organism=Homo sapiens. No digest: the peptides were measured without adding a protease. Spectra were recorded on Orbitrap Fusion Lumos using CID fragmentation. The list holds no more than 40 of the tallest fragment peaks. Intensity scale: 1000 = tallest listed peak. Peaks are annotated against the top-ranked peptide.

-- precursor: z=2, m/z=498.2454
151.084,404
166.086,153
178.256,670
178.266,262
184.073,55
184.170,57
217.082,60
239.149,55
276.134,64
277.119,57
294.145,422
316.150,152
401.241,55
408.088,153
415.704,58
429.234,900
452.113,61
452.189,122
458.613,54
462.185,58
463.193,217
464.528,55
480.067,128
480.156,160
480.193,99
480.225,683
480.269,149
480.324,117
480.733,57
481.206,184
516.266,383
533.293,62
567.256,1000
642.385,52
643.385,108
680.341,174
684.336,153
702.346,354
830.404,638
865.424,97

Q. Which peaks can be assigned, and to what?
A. 166.086 is y1 | 217.082 is b2 | 276.134 is y2-H2O | 277.119 is y2-NH3 | 294.145 is y2 | 316.150 is b3 | 401.241 is a4 | 429.234 is b4 | 463.193 is y3-NH3 | 480.225 is y3 | 516.266 is b5 | 567.256 is y4 | 680.341 is y5 | 684.336 is b6-H2O | 702.346 is b6 | 830.404 is b7

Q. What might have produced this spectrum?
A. SEVLSWQF - very high, 99%

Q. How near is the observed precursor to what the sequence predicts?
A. The expected m/z is 498.2453, making the error +0.3 ppm.

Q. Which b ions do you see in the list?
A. b2, b3, b4, b5, b6 and b7.

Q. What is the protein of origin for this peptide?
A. Signal transducer and activator of transcription 1-alpha/beta (STAT1, P42224), residues 499 to 506.

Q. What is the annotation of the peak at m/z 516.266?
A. m/z 516.266: b5, the first 5 residues (SEVLS), charge 1+.